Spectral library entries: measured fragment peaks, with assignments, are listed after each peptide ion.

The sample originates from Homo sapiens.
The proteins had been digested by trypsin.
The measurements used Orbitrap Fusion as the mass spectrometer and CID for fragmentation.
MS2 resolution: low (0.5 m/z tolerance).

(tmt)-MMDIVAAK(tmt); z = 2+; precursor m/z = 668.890
607.33 → 100 b3
660.55 → 90
730.55 → 77 y5
518.39 → 42 y3
612.49 → 41
731.49 → 40 y5 M+1
376.28 → 36 y1
608.26 → 36 b3 M+1
447.29 → 35 y2
659.61 → 34 precursor-H2O²⁺
617.51 → 32 y4
1180.72 → 29
663.47 → 29
720.40 → 28 b4
230.12 → 28
651.40 → 26
657.29 → 26
1181.70 → 26
845.58 → 25 y6
636.94 → 25
647.73 → 23
1179.61 → 23
546.80 → 23
819.49 → 22 b5
976.56 → 22 y7
1182.75 → 21
618.45 → 20
661.64 → 19
699.31 → 18
926.15 → 18
890.51 → 18 b6
694.46 → 17
721.53 → 17 b4 M+1
492.28 → 17 b2
609.23 → 16
643.02 → 16
652.70 → 16
361.21 → 15 b1
820.47 → 15 b5 M+1
977.63 → 15 y7 M+1
Match probability: 99%

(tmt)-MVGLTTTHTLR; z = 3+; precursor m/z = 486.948
481.01 → 100 precursor-H2O³⁺
475.12 → 92
526.38 → 33 y4
466.50 → 30
477.71 → 29
630.35 → 28 b4
469.08 → 26
478.49 → 23
389.20 → 21 y3
474.15 → 20
472.42 → 20
627.43 → 20 y5
475.95 → 18
517.34 → 17 b3
728.46 → 17 y6
407.92 → 15 b6-H2O²⁺
458.34 → 14 b7-H2O²⁺
415.34 → 13 y7²⁺
364.86 → 12 y6²⁺
471.36 → 12
460.28 → 11 b2
398.72 → 11
465.57 → 11
481.98 → 11
731.43 → 10 b5
376.28 → 10
527.34 → 10 y4 M+1
314.24 → 9 y5²⁺
300.51 → 9
461.09 → 9
366.15 → 8 b5²⁺
454.86 → 8
628.54 → 7 y5 M+1
479.68 → 7
357.36 → 7 b5-H2O²⁺
406.26 → 7 y7-H2O²⁺
467.28 → 7
454.12 → 7
451.54 → 7
631.48 → 7 b4 M+1
Match probability: 99%

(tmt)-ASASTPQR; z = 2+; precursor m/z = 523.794
515.01 → 100 precursor-H2O²⁺
506.34 → 81
501.77 → 68
505.33 → 65
647.40 → 53 b5
889.47 → 42
502.46 → 37
383.25 → 31 y3-NH3
888.46 → 28
493.36 → 28
890.44 → 25
746.35 → 25 y7
263.21 → 25
230.15 → 24
175.10 → 23 y1
491.42 → 23
872.47 → 22 b7
508.94 → 20
629.31 → 17 b5-H2O
301.23 → 16 b1
488.08 → 15
459.28 → 15 b3
512.42 → 14
648.38 → 14 b5 M+1
507.62 → 14
891.49 → 14
489.31 → 13
490.28 → 13
817.47 → 13
546.36 → 12 b4
273.16 → 12 a1
873.49 → 12 b7 M+1
517.97 → 12
366.18 → 12
497.49 → 12
483.32 → 11 y4-H2O
492.36 → 11
226.10 → 11
503.49 → 10
388.21 → 10 b2
Match probability: 99%

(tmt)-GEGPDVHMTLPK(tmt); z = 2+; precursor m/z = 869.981
473.29 → 100 y2 or b3
685.34 → 77 b5
861.24 → 44 precursor-H2O²⁺
1266.72 → 39 y9
474.19 → 39
1054.62 → 37 y7
1267.64 → 29 y9 M+1
955.63 → 25 y6
687.46 → 24 y4
792.65 → 23
686.31 → 19 b5 M+1
416.19 → 19 b2
1055.53 → 18 y7 M+1
784.45 → 18 b6
376.25 → 18 y1
1323.73 → 18 y10
818.46 → 17 y5
921.51 → 17 b7
1248.66 → 17 b10-H2O or y9-H2O
838.39 → 16
1052.41 → 15 b8
1249.56 → 15
586.51 → 14 y3
1135.55 → 14 b9-H2O
1324.70 → 13 y10 M+1
922.45 → 13
1583.92 → 13
568.42 → 12 y3-H2O
1582.88 → 11
1238.66 → 10 a10
1584.88 → 10
956.59 → 10 y6 M+1
791.75 → 10
819.62 → 9 y5 M+1
1153.56 → 9 b9
1154.59 → 8 b9 M+1
785.44 → 8 b6 M+1
1582.05 → 8
1239.63 → 8
1136.62 → 7 b9-H2O M+1
Match probability: 99%

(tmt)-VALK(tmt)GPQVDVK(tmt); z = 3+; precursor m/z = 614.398
684.19 → 100 b9²⁺
842.77 → 95
843.71 → 71
475.31 → 54 y2
757.18 → 41 y10²⁺
435.85 → 29 b4²⁺
230.15 → 27
577.01 → 27 b7²⁺
806.64 → 19
844.51 → 18
590.42 → 18 y3
464.54 → 18 b5²⁺
721.56 → 17 y9²⁺
376.22 → 15 y1
664.93 → 14 y8²⁺
329.27 → 13 b1
626.52 → 12 b8²⁺
608.37 → 12
841.94 → 12
476.21 → 11 y2 M+1
400.34 → 10 b2
609.14 → 10
577.73 → 10
689.53 → 9 y4
513.36 → 9 b3
593.61 → 8
971.57 → 8 y7
758.17 → 7
733.59 → 6 b10²⁺
807.51 → 6
834.64 → 6
301.37 → 6 a1
972.62 → 6 y7 M+1
914.59 → 5 y6
685.34 → 5
833.78 → 5
591.26 → 5 y3 M+1
742.51 → 5
596.31 → 5
690.38 → 4 y4 M+1
Match probability: 99%